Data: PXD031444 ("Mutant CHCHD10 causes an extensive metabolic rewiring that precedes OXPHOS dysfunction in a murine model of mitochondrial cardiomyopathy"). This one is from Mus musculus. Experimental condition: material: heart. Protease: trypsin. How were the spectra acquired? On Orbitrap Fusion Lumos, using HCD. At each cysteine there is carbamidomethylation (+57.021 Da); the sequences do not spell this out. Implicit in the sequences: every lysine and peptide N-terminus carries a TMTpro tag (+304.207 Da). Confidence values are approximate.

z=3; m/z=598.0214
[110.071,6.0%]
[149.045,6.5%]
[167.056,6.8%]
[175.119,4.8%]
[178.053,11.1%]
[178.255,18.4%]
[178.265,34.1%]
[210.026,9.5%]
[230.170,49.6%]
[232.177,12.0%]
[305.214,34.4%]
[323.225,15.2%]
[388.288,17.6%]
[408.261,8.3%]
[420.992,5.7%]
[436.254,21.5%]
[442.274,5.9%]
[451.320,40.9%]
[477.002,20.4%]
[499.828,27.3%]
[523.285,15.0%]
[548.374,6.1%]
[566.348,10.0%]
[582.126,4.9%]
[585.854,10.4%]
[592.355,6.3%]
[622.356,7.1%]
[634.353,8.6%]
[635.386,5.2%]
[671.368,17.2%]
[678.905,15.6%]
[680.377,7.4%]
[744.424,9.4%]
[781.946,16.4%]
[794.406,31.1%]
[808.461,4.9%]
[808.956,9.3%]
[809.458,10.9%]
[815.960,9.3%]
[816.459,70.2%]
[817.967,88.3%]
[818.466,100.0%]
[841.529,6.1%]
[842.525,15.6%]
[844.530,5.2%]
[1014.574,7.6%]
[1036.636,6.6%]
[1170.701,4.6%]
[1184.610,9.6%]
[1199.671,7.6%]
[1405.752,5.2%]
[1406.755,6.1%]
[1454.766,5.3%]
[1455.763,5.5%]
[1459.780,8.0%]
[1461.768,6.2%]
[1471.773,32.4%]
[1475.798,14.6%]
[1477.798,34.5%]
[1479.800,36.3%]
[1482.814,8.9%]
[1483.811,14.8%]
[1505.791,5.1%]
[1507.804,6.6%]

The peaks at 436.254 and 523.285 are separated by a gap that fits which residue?
The peaks are 87.031 apart, matching serine (S) with residue mass 87.032.

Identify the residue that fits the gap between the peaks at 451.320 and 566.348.
That is a gap of 115.028, so it matches aspartate (D) (residue mass 115.027).

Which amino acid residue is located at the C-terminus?
That is lysine (K).

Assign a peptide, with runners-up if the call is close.
#1 MSVGDKDK, 99%

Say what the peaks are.
305.214 tag ion
408.261 a1
436.254 b1
451.320 y1
499.828 y3++
523.285 b2
566.348 y2
585.854 y5++
622.356 b3
635.386 y6++
671.368 b7++
678.905 y7++
794.406 b5
1170.701 y5